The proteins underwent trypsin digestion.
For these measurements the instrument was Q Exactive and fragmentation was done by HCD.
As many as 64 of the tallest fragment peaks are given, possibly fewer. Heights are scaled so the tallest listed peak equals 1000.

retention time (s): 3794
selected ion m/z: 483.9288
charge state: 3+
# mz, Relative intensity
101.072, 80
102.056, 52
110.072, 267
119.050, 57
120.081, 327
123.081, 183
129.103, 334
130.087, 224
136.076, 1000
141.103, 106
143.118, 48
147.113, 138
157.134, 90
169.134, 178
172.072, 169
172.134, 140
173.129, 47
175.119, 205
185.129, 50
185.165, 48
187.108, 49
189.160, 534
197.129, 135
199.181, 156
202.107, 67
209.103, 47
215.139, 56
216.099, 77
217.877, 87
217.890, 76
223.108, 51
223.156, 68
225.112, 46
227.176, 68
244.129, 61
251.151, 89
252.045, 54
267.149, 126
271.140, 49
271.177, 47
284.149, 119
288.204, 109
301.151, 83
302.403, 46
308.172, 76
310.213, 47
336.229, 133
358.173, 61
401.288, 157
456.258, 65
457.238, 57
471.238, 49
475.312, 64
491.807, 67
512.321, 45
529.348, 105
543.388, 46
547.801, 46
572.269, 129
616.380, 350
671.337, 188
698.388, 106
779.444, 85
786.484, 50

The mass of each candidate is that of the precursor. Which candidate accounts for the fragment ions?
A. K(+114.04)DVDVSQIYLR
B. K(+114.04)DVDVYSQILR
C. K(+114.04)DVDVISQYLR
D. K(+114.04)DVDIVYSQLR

Selected: B, K(+114.04)DVDVYSQILR. Looking at matched b and y ions, we get 7 for A, 10 for B, 7 for C and 5 for D.

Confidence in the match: 0.99
Ions assigned:
mz,ion
175.12,y1+ +R
288.20,y2+ +L
401.29,y3+ +I
529.35,y4+ +Q
616.38,y5+ +S
779.44,y6+ +Y
358.17,b2+ +K(+114.04)D
457.24,b3+ +V
572.27,b4+ +D
671.34,b5+ +V
271.18,y2-NH3+
512.32,y4-NH3+
101.07,imm. Q
136.08,imm. Y